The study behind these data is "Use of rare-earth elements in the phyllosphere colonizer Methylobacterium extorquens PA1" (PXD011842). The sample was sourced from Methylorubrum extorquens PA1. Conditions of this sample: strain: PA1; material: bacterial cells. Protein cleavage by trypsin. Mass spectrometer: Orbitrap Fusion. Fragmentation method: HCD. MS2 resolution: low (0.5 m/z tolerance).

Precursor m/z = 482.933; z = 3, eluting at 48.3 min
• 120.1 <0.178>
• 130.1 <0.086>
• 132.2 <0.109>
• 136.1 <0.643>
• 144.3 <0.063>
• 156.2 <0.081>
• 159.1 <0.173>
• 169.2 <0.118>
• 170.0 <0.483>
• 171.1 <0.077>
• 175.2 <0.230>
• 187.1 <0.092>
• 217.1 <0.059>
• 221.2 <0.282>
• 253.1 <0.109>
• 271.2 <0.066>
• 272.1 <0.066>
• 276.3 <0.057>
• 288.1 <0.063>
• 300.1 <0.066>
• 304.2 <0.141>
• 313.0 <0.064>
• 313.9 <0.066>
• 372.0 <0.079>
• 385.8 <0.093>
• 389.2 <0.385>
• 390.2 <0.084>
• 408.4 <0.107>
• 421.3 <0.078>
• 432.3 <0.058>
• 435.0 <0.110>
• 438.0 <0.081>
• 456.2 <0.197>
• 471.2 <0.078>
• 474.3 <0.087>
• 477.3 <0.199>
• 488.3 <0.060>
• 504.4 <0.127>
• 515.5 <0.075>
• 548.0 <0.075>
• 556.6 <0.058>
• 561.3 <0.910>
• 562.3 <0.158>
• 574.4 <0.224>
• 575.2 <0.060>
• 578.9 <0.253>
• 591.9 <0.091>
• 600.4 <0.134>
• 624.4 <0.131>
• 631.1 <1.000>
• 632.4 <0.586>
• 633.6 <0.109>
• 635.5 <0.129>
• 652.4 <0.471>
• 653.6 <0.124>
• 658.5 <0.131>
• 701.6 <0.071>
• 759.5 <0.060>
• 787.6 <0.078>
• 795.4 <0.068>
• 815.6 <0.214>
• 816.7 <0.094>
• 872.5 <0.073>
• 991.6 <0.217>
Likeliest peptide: WLRPVYAGDTIR, probability 99%
Calculated mass: 1445.7779 Da
Intensity explained: 63%
Bond coverage: 10 of 11
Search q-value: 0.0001
Ion assignments:
• 120.1 <0.178> none
• 130.1 <0.086> none
• 132.2 <0.109> none
• 136.1 <0.643> imm(Y)
• 144.3 <0.063> none
• 156.2 <0.081> none
• 159.1 <0.173> imm(W)
• 169.2 <0.118> none
• 170.0 <0.483> none
• 171.1 <0.077> none
• 175.2 <0.230> y1
• 187.1 <0.092> none
• 217.1 <0.059> none
• 221.2 <0.282> none
• 253.1 <0.109> none
• 271.2 <0.066> y2-NH3
• 272.1 <0.066> a2
• 276.3 <0.057> none
• 288.1 <0.063> y2
• 300.1 <0.066> b2
• 304.2 <0.141> none
• 313.0 <0.064> none
• 313.9 <0.066> none
• 372.0 <0.079> none
• 385.8 <0.093> none
• 389.2 <0.385> y3
• 390.2 <0.084> y3 M+1
• 408.4 <0.107> b6 2+
• 421.3 <0.078> none
• 432.3 <0.058> none
• 435.0 <0.110> b7-H2O 2+
• 438.0 <0.081> none
• 456.2 <0.197> b3
• 471.2 <0.078> none
• 474.3 <0.087> none
• 477.3 <0.199> precursor-H2O 3+
• 488.3 <0.060> none
• 504.4 <0.127> y4
• 515.5 <0.075> none
• 548.0 <0.075> none
• 556.6 <0.058> none
• 561.3 <0.910> y5
• 562.3 <0.158> y5 M+1
• 574.4 <0.224> y10 2+
• 575.2 <0.060> none
• 578.9 <0.253> none
• 591.9 <0.091> none
• 600.4 <0.134> none
• 624.4 <0.131> a5
• 631.1 <1.000> y11 2+
• 632.4 <0.586> y6
• 633.6 <0.109> none
• 635.5 <0.129> b5-NH3
• 652.4 <0.471> b5
• 653.6 <0.124> b5 M+1
• 658.5 <0.131> none
• 701.6 <0.071> none
• 759.5 <0.060> none
• 787.6 <0.078> none
• 795.4 <0.068> y7
• 815.6 <0.214> b6
• 816.7 <0.094> b6 M+1
• 872.5 <0.073> none
• 991.6 <0.217> y9